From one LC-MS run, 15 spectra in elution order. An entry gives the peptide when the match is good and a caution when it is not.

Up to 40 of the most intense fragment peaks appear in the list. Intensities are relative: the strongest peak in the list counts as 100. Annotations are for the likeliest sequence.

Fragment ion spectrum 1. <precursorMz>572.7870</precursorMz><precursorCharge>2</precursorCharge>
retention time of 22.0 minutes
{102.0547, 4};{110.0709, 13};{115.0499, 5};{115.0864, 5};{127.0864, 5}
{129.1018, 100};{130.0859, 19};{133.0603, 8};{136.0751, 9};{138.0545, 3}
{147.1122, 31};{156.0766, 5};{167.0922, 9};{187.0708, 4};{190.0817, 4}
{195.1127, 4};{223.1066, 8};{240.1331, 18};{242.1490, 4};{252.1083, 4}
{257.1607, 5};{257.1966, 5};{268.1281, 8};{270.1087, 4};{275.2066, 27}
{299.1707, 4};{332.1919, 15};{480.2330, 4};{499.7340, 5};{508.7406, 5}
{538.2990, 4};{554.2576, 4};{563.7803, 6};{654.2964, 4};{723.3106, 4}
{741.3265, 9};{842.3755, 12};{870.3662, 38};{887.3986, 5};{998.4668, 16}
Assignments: y(1) +K at 147.1122, y(2) +K at 275.2066, b(3) +(+57.02)-RHE at 480.2330, b(5) +SS at 654.2964, b(6) +S at 741.3265, b(7) +E at 870.3662, b(8) +K at 998.4668, b(8)²⁺ at 499.7340, y(1)-H2O at 129.1018, y(1)-NH3 at 130.0859, y(2)-H2O at 257.1966, b(6)-H2O at 723.3106, a(7) at 842.3755, p-H2O²⁺ at 563.7803, imm(E) at 102.0547, imm(H) at 110.0709
ID: (+57.02)-RHESSSEKK
Confidence in the match: 0.50
Could also be: RH(+57.02)ESSSEKK - 0.20
Too few site-determining ions to place the modification firmly.

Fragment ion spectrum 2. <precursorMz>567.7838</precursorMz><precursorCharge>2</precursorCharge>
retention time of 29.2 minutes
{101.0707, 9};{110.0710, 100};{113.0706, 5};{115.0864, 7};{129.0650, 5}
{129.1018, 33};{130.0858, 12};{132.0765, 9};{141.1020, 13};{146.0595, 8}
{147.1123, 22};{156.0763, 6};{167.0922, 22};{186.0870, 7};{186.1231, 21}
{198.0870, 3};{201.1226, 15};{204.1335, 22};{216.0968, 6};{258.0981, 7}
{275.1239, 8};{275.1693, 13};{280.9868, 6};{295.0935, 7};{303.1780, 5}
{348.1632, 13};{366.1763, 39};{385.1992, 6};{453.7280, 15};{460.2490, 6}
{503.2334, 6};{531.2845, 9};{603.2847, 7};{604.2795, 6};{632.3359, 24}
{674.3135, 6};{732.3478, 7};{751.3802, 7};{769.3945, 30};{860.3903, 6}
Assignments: y(1) +K at 147.1123, y(2) +G at 204.1335, y(3) +A at 275.1693, y(5) +GQ at 460.2490, y(6) +A at 531.2845, y(7) +T at 632.3359, y(8) +H at 769.3945, y(8)²⁺ at 385.1992, y(9)²⁺ +H at 453.7280, b(3) +DIH at 366.1763, b(4) +H at 503.2334, b(5) +T at 604.2795, b(7) +AG at 732.3478, b(8) +Q at 860.3903, y(1)-H2O at 129.1018, y(1)-NH3 at 130.0858, y(2)-H2O at 186.1231, y(8)-H2O at 751.3802, b(3)-H2O at 348.1632, a(2) at 201.1226, AG internal at 129.0650, GQ internal at 186.0870, HH internal at 275.1239, imm(Q) at 101.0707, imm(H) at 110.0710
ID: DIHHTAGQAGK
Confidence in the match: 0.99
Mods: none | Chemical formula: C47H75N17O16

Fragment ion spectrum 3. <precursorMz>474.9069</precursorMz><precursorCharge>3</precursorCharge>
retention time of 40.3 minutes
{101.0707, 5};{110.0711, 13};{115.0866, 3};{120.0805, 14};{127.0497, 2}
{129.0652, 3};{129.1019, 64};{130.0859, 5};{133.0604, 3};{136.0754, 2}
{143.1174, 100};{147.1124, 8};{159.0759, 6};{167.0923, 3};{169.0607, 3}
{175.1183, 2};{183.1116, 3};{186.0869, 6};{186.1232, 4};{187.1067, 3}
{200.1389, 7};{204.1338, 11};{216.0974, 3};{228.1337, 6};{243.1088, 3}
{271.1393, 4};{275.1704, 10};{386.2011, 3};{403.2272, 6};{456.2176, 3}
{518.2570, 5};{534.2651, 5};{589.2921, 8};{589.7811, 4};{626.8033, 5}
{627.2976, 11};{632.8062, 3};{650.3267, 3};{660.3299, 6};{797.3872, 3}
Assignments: y(1) +K at 147.1124, y(2) +G at 204.1338, y(3) +A at 275.1704, y(4) +Q at 403.2272, y(5) +D at 518.2570, y(6) +A at 589.2921, y(7) +A at 660.3299, y(8) +H at 797.3872, y(9)²⁺ +N at 456.2176, y(11)²⁺ +GV at 534.2651, y(13)²⁺ +GQ at 626.8033, b(2) +(+57.02)-LG at 228.1337, y(1)-H2O at 129.1019, y(1)-NH3 at 130.0859, y(2)-H2O at 186.1232, y(2)-NH3 at 187.1067, y(4)-NH3 at 386.2011, y(12)-NH3²⁺ at 589.7811, a(1) at 143.1174, a(2) at 200.1389, AG internal at 129.0652, GQ internal at 186.0869, GQG internal at 243.1088, GVN internal at 271.1393, imm(Q) at 101.0707, imm(H) at 110.0711
ID: (+57.02)-LGQGVNHAADQAGK
Confidence in the match: 0.85
Mods: carbamidomethylation on the N-terminus | Chemical formula: C58H95N21O21

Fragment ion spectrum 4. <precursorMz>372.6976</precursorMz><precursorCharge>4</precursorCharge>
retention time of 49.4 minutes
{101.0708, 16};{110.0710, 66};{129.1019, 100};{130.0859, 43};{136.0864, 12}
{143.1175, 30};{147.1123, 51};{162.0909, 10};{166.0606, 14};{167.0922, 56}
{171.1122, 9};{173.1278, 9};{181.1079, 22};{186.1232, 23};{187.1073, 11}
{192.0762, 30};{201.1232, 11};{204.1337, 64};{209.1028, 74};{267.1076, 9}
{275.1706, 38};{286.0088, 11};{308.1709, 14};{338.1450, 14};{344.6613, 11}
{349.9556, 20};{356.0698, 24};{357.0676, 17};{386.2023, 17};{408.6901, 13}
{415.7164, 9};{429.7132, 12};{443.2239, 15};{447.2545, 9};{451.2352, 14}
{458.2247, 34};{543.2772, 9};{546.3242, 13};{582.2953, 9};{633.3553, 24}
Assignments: y(1) +K at 147.1123, y(2) +G at 204.1337, y(3) +A at 275.1706, b(2) +VA at 171.1122, b(3) +H at 308.1709, b(7)²⁺ at 429.7132, b(8)²⁺ +G at 458.2247, b(10)²⁺ +IG at 543.2772, y(1)-H2O at 129.1019, y(1)-NH3 at 130.0859, y(2)-H2O at 186.1232, y(2)-NH3 at 187.1073, y(4)-NH3 at 386.2023, y(5)-NH3 at 443.2239, y(11)-NH3²⁺ at 582.2953, a(2) at 143.1175, AH-CO internal at 181.1079, AH internal at 209.1028, HE internal at 267.1076, AHE internal at 338.1450, imm(Q) at 101.0708, imm(H) at 110.0710
ID: VAHEINH(+57.02)GIGQAGK
Confidence in the match: 0.45
Could also be: (+57.02)-VAHEINHGIGQAGK - 0.10; VAHE(+57.02)INHGIGQAGK - 0.10; VAH(+57.02)EINHGIGQAGK - 0.05
Too few site-determining ions to place the modification firmly.

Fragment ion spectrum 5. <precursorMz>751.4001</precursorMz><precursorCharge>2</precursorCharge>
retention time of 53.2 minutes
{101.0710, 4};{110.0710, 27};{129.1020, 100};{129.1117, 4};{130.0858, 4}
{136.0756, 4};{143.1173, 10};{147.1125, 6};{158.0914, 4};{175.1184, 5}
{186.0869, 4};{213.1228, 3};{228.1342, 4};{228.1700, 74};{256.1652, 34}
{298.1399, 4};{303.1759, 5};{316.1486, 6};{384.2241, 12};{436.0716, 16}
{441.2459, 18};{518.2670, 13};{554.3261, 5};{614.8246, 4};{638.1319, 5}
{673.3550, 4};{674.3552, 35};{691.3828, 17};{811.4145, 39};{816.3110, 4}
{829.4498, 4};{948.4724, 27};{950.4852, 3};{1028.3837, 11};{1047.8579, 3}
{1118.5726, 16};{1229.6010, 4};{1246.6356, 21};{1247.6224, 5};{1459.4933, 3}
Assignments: y(1) +R at 175.1184, y(3) +AG at 303.1759, y(5) +SQ at 518.2670, y(7) +GV at 674.3552, y(8) +H at 811.4145, y(9) +H at 948.4724, y(11) +GL at 1118.5726, y(12) +Q at 1246.6356, y(13)²⁺ +V at 673.3550, b(2) +(+57.02)-VV at 256.1652, b(3) +Q at 384.2241, b(4) +G at 441.2459, b(5) +L at 554.3261, b(6) +H at 691.3828, y(1)-NH3 at 158.0914, y(12)-NH3 at 1229.6010, a(1) at 129.1020, a(2) at 228.1700, QG internal at 186.0869, VQ internal at 228.1342, imm(Q) at 101.0710, imm(H) at 110.0710, imm(R) at 129.1117
ID: (+57.02)-VVQGLHHGVSQAGR
Confidence in the match: 0.90
Mods: carbamidomethylation on the N-terminus | Chemical formula: C63H104N24O19

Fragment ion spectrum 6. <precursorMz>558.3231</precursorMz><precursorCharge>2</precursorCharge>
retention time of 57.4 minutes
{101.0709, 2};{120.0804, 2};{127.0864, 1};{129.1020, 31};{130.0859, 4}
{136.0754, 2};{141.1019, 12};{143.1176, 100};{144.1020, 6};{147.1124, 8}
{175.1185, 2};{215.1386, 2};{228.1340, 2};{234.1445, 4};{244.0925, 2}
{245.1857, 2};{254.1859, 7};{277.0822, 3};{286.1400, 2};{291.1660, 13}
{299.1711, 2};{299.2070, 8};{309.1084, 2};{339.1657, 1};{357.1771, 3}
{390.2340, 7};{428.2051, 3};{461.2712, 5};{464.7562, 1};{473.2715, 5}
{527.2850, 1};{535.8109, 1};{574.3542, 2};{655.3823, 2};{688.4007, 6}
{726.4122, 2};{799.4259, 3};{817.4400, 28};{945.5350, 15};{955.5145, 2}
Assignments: y(1) +K at 147.1124, y(2) +S at 234.1445, y(3) +G at 291.1660, y(4) +V at 390.2340, y(5) +A at 461.2712, y(6) +L at 574.3542, y(7) +N at 688.4007, y(8) +E at 817.4400, y(9) +K at 945.5350, y(9)²⁺ at 473.2715, b(2) +(+57.02)-IK at 299.2070, b(5) +ENL at 655.3823, b(6) +A at 726.4122, y(1)-H2O at 129.1020, y(1)-NH3 at 130.0859, y(8)-H2O at 799.4259, y(9)-NH3²⁺ at 464.7562, a(1) at 143.1176, NL internal at 228.1340, EN internal at 244.0925, NLA internal at 299.1711, ENL-H2O internal at 339.1657, ENL internal at 357.1771
ID: (+57.02)-IKENLAVGSK
Confidence in the match: 0.85
Mods: carbamidomethylation on the N-terminus | Chemical formula: C48H86N14O16

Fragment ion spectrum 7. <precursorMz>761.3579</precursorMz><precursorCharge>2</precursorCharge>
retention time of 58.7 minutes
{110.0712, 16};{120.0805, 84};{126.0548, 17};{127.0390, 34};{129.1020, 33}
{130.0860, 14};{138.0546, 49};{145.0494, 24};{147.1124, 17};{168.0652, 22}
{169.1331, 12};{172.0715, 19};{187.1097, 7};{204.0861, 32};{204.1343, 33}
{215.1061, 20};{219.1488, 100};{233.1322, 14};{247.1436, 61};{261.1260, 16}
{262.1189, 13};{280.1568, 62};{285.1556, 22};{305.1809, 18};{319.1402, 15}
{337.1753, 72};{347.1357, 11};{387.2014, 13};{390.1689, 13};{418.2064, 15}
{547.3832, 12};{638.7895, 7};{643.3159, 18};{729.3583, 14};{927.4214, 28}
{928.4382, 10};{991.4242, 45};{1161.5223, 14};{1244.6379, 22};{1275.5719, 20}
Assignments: y(1) +K at 147.1124, y(2) +G at 204.1343, y(3) +T at 305.1809, y(6) +GSH(+57.02) at 643.3159, y(9) +SNM(+15.99) at 991.4242, y(11) +GL at 1161.5223, y(12) +N at 1275.5719, b(2) +VF at 247.1436, b(4) +NG at 418.2064, y(1)-H2O at 129.1020, y(1)-NH3 at 130.0860, y(2)-NH3 at 187.1097, y(9)-CH4SO at 927.4214, a(2) at 219.1488, p-CH4SO²⁺ at 729.3583, NG internal at 172.0715, FN internal at 262.1189, NGL internal at 285.1556, FNG internal at 319.1402, imm(H) at 110.0712, imm(F) at 120.0805
ID: VFNGLSNM(+15.99)GSH(+57.02)TGK
Confidence in the match: 0.70

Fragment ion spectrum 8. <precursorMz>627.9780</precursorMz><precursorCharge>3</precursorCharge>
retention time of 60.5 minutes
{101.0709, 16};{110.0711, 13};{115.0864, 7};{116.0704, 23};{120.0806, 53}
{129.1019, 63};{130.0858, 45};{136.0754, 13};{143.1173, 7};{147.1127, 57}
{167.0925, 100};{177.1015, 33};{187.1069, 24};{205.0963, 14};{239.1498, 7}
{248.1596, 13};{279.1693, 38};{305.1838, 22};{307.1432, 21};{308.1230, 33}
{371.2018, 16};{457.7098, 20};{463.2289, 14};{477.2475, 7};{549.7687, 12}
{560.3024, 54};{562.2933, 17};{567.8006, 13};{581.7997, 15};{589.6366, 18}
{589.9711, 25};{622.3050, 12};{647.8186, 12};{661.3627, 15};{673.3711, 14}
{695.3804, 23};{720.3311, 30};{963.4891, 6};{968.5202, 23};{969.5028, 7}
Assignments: y(1) +K at 147.1127, y(2) +T at 248.1596, y(3) +G at 305.1838, y(6) +PSA at 560.3024, y(7) +C(+57.02) at 720.3311, y(8)²⁺ +H(+57.02) at 457.7098, y(16)³⁺ at 589.6366, b(3) +DVR at 371.2018, b(6) +PIN at 695.3804, b(9) +VSS at 968.5202, b(10)²⁺ +H(+57.02) at 581.7997, y(1)-H2O at 129.1019, y(1)-NH3 at 130.0858, y(2)-NH3²⁺ at 116.0704, b(3)-H2O²⁺ at 177.1015, a(2) at 187.1069, p-NH3³⁺ at 622.3050, imm(H) at 110.0711, y(16)³⁺ 13C at 589.9711
ID: DVRPINVSSH(+57.02)C(+57.02)PSAGTK
Confidence in the match: 0.90
Mods: carbamidomethylation on H10 and carbamidomethylation on C11 | Chemical formula: C77H128N26O27S

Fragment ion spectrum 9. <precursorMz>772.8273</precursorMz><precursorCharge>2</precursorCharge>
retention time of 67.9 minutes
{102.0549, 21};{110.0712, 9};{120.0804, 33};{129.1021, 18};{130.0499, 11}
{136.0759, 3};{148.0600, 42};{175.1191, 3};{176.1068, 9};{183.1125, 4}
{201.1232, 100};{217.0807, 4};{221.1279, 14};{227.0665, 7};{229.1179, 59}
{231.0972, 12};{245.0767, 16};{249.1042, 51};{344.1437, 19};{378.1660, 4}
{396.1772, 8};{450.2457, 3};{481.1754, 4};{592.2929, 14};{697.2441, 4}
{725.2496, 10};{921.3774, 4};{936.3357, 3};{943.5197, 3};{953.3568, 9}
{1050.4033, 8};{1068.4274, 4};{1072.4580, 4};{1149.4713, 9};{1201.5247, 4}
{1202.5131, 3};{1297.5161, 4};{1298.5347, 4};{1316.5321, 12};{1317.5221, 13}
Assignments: y(1) +E at 148.0600, y(2) +T at 249.1042, y(3) +F at 396.1772, y(5) +PV at 592.2929, y(9) at 1072.4580, y(10) +E at 1201.5247, y(11) +D at 1316.5321, b(2) +VE at 229.1179, b(3) +D at 344.1437, b(8) at 953.3568, b(9) +P at 1050.4033, b(10) +V at 1149.4713, y(1)-H2O at 130.0499, y(2)-H2O at 231.0972, y(3)-H2O at 378.1660, y(11)-H2O at 1298.5347, b(8)-NH3 at 936.3357, a(2) at 201.1232, ED-CO internal at 217.0807, ED-H2O internal at 227.0665, ED internal at 245.0767, NDNH internal at 481.1754, imm(E) at 102.0549, imm(H) at 110.0712, imm(F) at 120.0804
ID: VEDENDNHPVFTE
Confidence in the match: 0.99
Mods: none | Chemical formula: C65H93N17O27

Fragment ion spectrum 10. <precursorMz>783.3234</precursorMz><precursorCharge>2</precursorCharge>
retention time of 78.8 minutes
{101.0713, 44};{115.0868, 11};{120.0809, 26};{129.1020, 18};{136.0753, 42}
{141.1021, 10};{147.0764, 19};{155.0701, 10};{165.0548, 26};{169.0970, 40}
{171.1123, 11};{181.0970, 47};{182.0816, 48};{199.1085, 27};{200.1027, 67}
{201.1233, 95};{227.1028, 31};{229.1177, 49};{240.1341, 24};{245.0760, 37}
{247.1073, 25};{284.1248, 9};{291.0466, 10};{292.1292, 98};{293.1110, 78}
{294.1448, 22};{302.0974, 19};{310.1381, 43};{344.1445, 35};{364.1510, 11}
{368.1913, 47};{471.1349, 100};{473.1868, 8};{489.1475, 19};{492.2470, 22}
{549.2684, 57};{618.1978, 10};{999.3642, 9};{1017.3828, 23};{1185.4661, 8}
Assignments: y(1) +Y at 182.0816, y(2) +Q at 310.1381, y(5) +PAA at 549.2684, b(2) +DL at 229.1177, b(3) +D at 344.1445, b(4) +E at 473.1868, b(9) at 1017.3828, b(11) +PA at 1185.4661, y(2)-H2O at 292.1292, y(2)-NH3 at 293.1110, y(3)-NH3 at 364.1510, b(9)-H2O at 999.3642, a(2) at 201.1233, PAA internal at 240.1341, EGP internal at 284.1248, DEG internal at 302.0974, PAAQ internal at 368.1913, imm(Q) at 101.0713, imm(Y) at 136.0753
ID: DLDEGPEC(+57.02)TPAAQY
Confidence in the match: 0.99
Mods: carbamidomethylation on C8 | Chemical formula: C65H96N16O27S

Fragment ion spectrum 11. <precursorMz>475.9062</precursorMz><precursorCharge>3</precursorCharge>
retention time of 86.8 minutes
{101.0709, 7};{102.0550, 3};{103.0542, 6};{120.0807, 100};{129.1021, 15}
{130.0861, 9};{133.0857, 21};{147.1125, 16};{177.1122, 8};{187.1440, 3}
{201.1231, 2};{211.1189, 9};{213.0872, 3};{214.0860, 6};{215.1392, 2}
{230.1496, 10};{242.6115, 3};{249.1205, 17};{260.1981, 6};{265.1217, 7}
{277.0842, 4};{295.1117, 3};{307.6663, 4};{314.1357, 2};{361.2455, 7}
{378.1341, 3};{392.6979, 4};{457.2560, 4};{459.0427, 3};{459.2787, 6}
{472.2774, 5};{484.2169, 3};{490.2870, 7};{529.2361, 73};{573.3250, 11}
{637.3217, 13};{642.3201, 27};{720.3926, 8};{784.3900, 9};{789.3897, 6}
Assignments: y(1) +K at 147.1125, y(2) +L at 260.1981, y(3) +T at 361.2455, y(4) +E at 490.2870, y(5) +M(+15.99) at 637.3217, y(6) +F at 784.3900, y(6)²⁺ at 392.6979, b(4) at 529.2361, b(4)²⁺ at 265.1217, b(5) +I at 642.3201, b(6) +F at 789.3897, y(1)-H2O at 129.1021, y(1)-NH3 at 130.0861, y(4)-H2O at 472.2774, y(5)-CH4SO at 573.3250, y(6)-CH4SO at 720.3926, a(1) at 101.0709, TL-CO internal at 187.1440, TL internal at 215.1392, M(+15.99)E internal at 277.0842, FM(+15.99) internal at 295.1117, M(+15.99)ET internal at 378.1341, imm(E) at 102.0550, imm(F) at 120.0807
ID: (+57.02)-AREDIFM(+15.99)ETLK
Confidence in the match: 0.40
Could also be: ARE(+57.02)DIFM(+15.99)ETLK - 0.20; ARED(+57.02)IFM(+15.99)ETLK - 0.10
Too few site-determining ions to place the modification firmly.

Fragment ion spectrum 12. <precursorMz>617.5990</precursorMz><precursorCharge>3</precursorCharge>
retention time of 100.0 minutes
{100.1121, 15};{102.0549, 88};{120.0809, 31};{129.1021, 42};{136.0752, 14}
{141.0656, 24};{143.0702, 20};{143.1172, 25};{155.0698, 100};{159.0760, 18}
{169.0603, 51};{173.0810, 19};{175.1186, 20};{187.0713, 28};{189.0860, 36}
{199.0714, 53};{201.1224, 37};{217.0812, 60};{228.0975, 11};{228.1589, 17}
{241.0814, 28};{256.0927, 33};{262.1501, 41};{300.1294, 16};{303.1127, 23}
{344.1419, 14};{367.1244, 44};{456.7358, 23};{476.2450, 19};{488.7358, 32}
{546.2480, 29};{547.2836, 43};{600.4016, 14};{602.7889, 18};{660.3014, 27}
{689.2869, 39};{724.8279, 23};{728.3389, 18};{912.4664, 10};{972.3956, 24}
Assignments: y(1) +R at 175.1186, y(7)²⁺ at 488.7358, y(8)²⁺ +D at 546.2480, y(9)²⁺ +L at 602.7889, y(10)²⁺ +D at 660.3014, y(11)²⁺ +E at 724.8279, b(2) +EG at 187.0713, y(7)-CH4SO at 912.4664, y(7)-CH4SO²⁺ at 456.7358, b(2)-H2O at 169.0603, b(3)-H2O at 256.0927, a(1) at 102.0549, a(2) at 159.0760, DLD internal at 344.1419, imm(F) at 120.0809
ID: EGSEEDLDALEH(+57.02)M(+15.99)FR
Confidence in the match: 0.60
Could also be: EGSEEDLDALE(+57.02)HM(+15.99)FR - 0.15
Too few site-determining ions to place the modification firmly.

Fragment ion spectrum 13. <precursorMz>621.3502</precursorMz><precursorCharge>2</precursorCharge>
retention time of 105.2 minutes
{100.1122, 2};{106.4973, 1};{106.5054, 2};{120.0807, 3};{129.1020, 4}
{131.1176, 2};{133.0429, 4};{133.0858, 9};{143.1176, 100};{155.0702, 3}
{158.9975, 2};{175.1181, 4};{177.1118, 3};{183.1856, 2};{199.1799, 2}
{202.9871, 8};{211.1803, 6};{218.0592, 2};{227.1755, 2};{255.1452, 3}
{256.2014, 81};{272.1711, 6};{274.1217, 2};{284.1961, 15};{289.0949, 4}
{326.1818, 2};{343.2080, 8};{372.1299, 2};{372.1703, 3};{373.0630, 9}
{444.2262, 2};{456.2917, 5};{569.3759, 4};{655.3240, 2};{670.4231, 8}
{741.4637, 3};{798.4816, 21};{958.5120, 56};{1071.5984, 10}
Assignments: y(1) +R at 175.1181, y(2) +P at 272.1711, y(3) +A at 343.2080, y(4) +I at 456.2917, y(5) +L at 569.3759, y(6) +T at 670.4231, y(7) +A at 741.4637, y(8) +G at 798.4816, y(9) +C(+57.02) at 958.5120, y(10) +L at 1071.5984, b(2) +(+57.02)-LL at 284.1961, b(3) +C(+57.02) at 444.2262, y(2)-NH3 at 255.1452, y(3)-NH3 at 326.1818, b(6)-H2O at 655.3240, a(1) at 143.1176, a(2) at 256.2014, LI-CO internal at 199.1799, C(+57.02)G internal at 218.0592, LI internal at 227.1755, LC(+57.02) internal at 274.1217, C(+57.02)GA internal at 289.0949, imm(C(cam)) at 133.0429
ID: (+57.02)-LLC(+57.02)GATLIAPR
Confidence in the match: 0.85
Mods: carbamidomethylation on the N-terminus and carbamidomethylation on C3 | Chemical formula: C54H96N16O15S

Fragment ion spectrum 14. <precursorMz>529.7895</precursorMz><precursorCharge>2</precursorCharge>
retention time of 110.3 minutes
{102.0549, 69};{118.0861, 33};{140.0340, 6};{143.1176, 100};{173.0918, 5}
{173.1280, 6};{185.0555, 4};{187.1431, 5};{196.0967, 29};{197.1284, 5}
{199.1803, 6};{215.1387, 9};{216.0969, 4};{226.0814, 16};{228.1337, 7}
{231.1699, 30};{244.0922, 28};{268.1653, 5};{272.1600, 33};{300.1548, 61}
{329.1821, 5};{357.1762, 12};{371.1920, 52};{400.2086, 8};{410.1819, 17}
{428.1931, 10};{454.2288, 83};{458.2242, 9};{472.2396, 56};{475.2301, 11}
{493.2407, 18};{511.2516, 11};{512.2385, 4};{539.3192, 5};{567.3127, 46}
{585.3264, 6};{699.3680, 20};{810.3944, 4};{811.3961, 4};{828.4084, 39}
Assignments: y(1) +V at 118.0861, y(2) +L at 231.1699, b(2) +(+57.02)-LE at 300.1548, b(3) +A at 371.1920, b(4) +T at 472.2396, b(5) +I at 585.3264, b(6) +N at 699.3680, b(7) +E at 828.4084, b(4)-H2O at 454.2288, b(5)-H2O at 567.3127, b(7)-H2O at 810.3944, a(1) at 143.1176, a(2) at 272.1600, AT internal at 173.0918, TI-CO internal at 187.1431, TI-H2O internal at 197.1284, TI internal at 215.1387, NE-CO internal at 216.0969, NE-H2O internal at 226.0814, IN internal at 228.1337, NE internal at 244.0922, TIN internal at 329.1821, INE internal at 357.1762, TINE internal at 458.2242, imm(E) at 102.0549, b(7)-H2O 13C at 811.3961
ID: (+57.02)-LEATINELV
Confidence in the match: 0.75

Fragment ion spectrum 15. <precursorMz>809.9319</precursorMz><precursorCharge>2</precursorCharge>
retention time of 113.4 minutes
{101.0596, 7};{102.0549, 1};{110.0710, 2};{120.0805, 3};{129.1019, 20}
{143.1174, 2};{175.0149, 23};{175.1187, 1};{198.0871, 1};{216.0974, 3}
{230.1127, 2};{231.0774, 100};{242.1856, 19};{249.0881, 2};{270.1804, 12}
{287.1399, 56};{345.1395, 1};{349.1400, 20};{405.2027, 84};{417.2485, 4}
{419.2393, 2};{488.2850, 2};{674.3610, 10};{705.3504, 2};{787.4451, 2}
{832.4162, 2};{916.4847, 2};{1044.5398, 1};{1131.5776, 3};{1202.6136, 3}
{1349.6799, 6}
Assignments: y(1) +R at 175.1187, y(3) +PF at 419.2393, y(6) +PAS at 674.3610, y(7) +I at 787.4451, y(8) +E at 916.4847, y(9) +Q at 1044.5398, y(10) +S at 1131.5776, y(11) +A at 1202.6136, y(12) +F at 1349.6799, b(2) +(+57.02)-VL at 270.1804, b(3) +F at 417.2485, b(4) +A at 488.2850, b(7) +SQE at 832.4162, a(1) at 129.1019, a(2) at 242.1856, SQE internal at 345.1395, imm(E) at 102.0549, imm(F) at 120.0805
ID: (+57.02)-VLFASQEIPASPFR
Confidence in the match: 0.70

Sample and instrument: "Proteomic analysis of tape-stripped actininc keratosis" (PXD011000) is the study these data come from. organism=Homo sapiens. The study evaluates tape stripping of the stratum corneum as a non-invasive way to profile the skin proteome in actinic keratosis. Tape strips from lesional and normal skin of five patients were analysed by label-free LC-MS/MS, each in two technical replicate injections. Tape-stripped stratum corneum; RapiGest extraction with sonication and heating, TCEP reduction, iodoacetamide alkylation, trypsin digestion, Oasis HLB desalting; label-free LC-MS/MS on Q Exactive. The sample: material: tape-stripped skin stratum corneum; clinical group: normal skin. Peptides were generated by digestion with trypsin. Instrument: Q Exactive; fragmentation: HCD.